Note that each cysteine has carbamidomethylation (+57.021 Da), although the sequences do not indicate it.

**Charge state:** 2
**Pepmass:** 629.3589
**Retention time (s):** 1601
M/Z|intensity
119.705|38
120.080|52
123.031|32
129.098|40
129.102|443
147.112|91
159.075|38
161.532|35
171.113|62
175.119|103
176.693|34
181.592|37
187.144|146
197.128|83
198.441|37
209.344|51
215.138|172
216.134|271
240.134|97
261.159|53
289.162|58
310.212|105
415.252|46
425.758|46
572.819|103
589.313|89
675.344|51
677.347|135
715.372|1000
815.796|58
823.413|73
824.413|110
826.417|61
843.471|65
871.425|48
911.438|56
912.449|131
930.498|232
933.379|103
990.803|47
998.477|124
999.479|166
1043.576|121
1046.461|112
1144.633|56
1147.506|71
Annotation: 715.37: y6; 216.13: internal-SK; 930.50: y8; 215.14: b2; 187.14: a2; 1043.58: y9; 310.21: b3-H2O; 572.82: y10++; 175.12: y1; 197.13: b2-H2O; 843.47: y7; 289.16: y2; 1144.63: y10; 415.25: b4
Peptide call: ITISKPSIENR
Conf.: 0.99
Also possible: none close
Mods: none; Monoisotopic mass: 1256.7089 Da; Precursor error: -4.5 ppm; Intensity explained: 49%; Cleavages seen: 7 of 10; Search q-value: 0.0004; Protein's organism: Flavobacterium johnsoniae; Precursor neutral mass: 1256.703 Da

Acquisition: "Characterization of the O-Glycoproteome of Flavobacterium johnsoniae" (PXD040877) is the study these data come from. The sample comes from Flavobacterium johnsoniae UW101. Recorded for this sample: strain: UW101; extract: SDS-PAGE gel bands, trypsin digest. Cleavage enzyme: trypsin. These spectra were measured on Orbitrap Fusion Lumos.